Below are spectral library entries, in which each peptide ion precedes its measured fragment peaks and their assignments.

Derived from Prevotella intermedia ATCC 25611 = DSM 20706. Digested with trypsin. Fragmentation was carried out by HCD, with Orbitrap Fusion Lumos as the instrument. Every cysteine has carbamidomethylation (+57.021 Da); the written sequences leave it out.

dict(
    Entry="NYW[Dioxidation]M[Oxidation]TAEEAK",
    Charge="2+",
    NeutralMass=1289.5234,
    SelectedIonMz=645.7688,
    msms=[(88.0389,186),(129.1019,977,"y1-H2O"),(130.0860,106,"y1-NH3"),(136.0754,431,"immonium Y"),(146.0598,134),(147.1125,262,"y1"),(173.1282,107),(174.0547,300),(175.1187,146),(191.0813,168),(201.1231,133,"y2-NH3"),(204.1341,115),(218.1498,315,"y2"),(228.1705,188),(233.0919,167),(250.1186,999,"a2"),(255.1088,92),(256.1658,116),(258.1083,81),(258.1448,98),(261.0870,226,"b2-NH3"),(275.1714,240),(278.1136,174,"b2"),(327.2391,79),(329.1821,134,"y3-H2O"),(347.1931,125,"y3"),(371.1931,129),(388.2559,194),(476.2357,273,"y4"),(481.2419,78),(485.3088,304),(486.2306,131),(488.2282,116),(496.1829,123,"b3"),(499.2525,95),(532.2988,79),(547.2728,281,"y5"),(588.7942,453),(596.3473,192),(601.2579,214),(627.3474,392),(628.3329,582),(630.3102,107,"y6-H2O"),(637.7948,97),(648.3210,427,"y6"),(691.3569,222),(731.3578,336,"y7-CH4SO"),(736.4114,89),(777.3457,79,"y7-H2O"),(795.3568,400,"y7"),(806.3827,134),(806.4551,104),(849.4975,106),(921.4144,82),(932.4036,147),(949.4275,351,"y8-CH4SO"),(964.5226,259),(975.4459,176),(996.4020,167,"y8-NH3"),(1013.4271,370,"y8"),(1020.4795,106),(1063.5919,479),(1122.4760,139),(1186.4751,258)]
)
Confidence in the match: strong, 90%